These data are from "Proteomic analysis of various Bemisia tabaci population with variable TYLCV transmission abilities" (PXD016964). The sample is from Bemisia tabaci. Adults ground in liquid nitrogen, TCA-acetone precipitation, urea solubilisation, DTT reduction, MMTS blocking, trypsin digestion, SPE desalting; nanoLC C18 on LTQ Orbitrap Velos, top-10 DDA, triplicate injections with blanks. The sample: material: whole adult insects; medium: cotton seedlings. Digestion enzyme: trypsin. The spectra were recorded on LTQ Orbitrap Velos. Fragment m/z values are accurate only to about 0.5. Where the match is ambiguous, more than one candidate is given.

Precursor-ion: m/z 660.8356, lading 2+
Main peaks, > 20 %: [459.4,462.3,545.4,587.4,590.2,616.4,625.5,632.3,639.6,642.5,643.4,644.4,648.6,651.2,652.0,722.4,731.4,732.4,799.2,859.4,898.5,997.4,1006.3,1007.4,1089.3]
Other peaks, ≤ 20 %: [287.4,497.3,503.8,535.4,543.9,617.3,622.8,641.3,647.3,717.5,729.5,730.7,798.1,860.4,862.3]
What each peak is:
mz,ion
459.4,y5+
587.4,y7+ +GA
644.4,y8+ +G
731.4,y9+ +S
859.4,y10+ +Q
1006.3,y11+ +F
503.8,y11++
462.3,b5+
590.2,b6+ +Q
862.3,b10+
1089.3,b13+ +GGI
652.0,parent-H2O++
732.4,y9+ M+1
860.4,y10+ M+1
1007.4,y11+ M+1
Matches:
- SGGIFQSGGAGGIGR: 0.99
PTMs: none
Monoisotopic mass: 1319.6582 Da
Mass error: -1.2 ppm
Bonds covered: 7 of 14
From protein: Moesin/ezrin/radixin homolog 1 (BEMITA_LOCUS9618, A0A9P0AFY3)